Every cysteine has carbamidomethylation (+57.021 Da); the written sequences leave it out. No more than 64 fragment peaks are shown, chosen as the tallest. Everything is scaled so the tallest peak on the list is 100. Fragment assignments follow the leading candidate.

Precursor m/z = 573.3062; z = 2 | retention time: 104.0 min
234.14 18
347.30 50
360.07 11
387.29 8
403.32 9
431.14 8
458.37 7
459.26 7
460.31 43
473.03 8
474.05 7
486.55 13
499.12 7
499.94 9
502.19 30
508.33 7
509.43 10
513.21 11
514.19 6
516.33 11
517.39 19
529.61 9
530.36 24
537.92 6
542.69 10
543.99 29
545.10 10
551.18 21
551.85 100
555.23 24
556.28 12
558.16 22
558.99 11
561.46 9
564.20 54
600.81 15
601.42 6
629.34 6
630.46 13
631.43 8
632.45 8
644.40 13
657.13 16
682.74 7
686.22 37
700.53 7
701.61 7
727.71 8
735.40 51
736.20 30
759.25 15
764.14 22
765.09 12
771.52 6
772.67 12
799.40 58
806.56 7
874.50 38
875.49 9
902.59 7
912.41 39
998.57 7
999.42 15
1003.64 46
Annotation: y2 at 234.14, y3 at 347.30, b3 at 387.29, y4 at 460.31, b4 at 502.19, b5-18 at 555.23, b5-18 M+1 at 556.28, parent-18^2 at 564.20, y6 at 644.40, b6 at 686.22, y7 at 759.25, a7 at 771.52, b7 at 799.40, y8 at 874.50, y8 M+1 at 875.49, b8 at 912.41, b9 at 999.42, y9 at 1003.64
Candidates, best first:
1. (carb)-VEDDALILSK (confidence 90%)
Modified residues: carbamylation on the N-terminus
Calculated mass: 1144.5976 Da
Precursor error: +0.2 ppm
Bonds covered: 8 of 9
Protein's organism: Bacillus subtilis
Observed mass: 1144.598 Da
Order taken from the database: A5-L6

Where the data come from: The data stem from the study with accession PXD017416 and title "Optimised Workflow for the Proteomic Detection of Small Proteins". The sample was sourced from Bacillus subtilis subsp. subtilis str. 168. Conditions of this sample: strain: 168 trp+; material: cells; extract: Lys-C digest; method: LTQ Orbitrap Elite, CID. Ions fragmented via CID. Low-resolution MS/MS; allow 0.5 m/z on fragment masses.